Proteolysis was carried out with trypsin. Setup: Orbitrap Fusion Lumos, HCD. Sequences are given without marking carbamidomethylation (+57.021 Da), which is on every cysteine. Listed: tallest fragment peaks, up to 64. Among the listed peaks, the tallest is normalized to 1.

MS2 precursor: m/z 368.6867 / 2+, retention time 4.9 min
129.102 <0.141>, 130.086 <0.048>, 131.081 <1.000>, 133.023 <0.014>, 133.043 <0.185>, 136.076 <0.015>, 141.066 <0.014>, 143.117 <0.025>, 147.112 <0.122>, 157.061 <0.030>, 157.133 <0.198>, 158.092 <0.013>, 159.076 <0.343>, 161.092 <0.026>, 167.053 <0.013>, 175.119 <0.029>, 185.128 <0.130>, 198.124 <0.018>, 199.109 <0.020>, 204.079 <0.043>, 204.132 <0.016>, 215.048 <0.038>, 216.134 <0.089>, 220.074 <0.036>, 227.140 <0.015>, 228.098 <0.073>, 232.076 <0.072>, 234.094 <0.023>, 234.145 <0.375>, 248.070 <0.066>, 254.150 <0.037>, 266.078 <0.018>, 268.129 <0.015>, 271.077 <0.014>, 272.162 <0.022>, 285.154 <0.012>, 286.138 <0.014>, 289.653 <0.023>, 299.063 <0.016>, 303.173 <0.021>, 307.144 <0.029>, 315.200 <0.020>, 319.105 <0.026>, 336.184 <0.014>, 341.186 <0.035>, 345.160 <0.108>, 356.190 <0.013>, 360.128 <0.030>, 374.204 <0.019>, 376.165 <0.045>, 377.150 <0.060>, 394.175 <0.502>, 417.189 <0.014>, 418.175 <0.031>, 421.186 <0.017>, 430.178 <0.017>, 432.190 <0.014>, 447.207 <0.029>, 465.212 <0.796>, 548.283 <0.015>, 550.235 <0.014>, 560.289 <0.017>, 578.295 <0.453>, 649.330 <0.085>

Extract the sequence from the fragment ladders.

Charge 2+ and m/z 368.6867 put the neutral mass of the precursor at 735.359 Da.

For the y series, read from the C-terminus and start from water plus a proton (19.018):
y1 147.112: +128.094 = K
y2 234.145: +87.033 = S
y3 394.175: +160.030 = C(+57.02)
y4 465.212: +71.037 = A
y5 578.295: +113.083 = L/I
y6 649.330: +71.035 = A
End of the y ladder to MH+: 87.04 = S

With a proton (1.007) as the starting point, the b ladder from the N-terminus reads:
b2 159.076: +158.069 = a mass that would fit A + S, or G + T
b3 272.162: +113.086 = L/I

Calculated mass 735.359 Da; matched peptide SALACSK. The ladders do not distinguish L from I.

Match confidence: 0.99
Explained peaks: 129.10 y1-H2O+, 130.09 y1-NH3+, 131.08 a2+, 133.04 Imm-C(cam), 141.07 b2-H2O+, 147.11 y1+, 157.13 internal-AL-CO, 159.08 b2+, 185.13 internal-AL, 204.08 internal-AC-CO, 216.13 y2-H2O+, 220.07 internal-CS-CO, 232.08 internal-AC, 234.15 y2+, 248.07 internal-CS, 254.15 b3-H2O+, 272.16 b3+, 289.65 y5++, 319.11 internal-ACS, 345.16 internal-LAC, 376.17 y3-H2O+, 377.15 y3-NH3+, 394.18 y3+, 432.19 internal-LACS, 447.21 y4-H2O+, 465.21 y4+, 560.29 y5-H2O+, 578.30 y5+, 649.33 y6+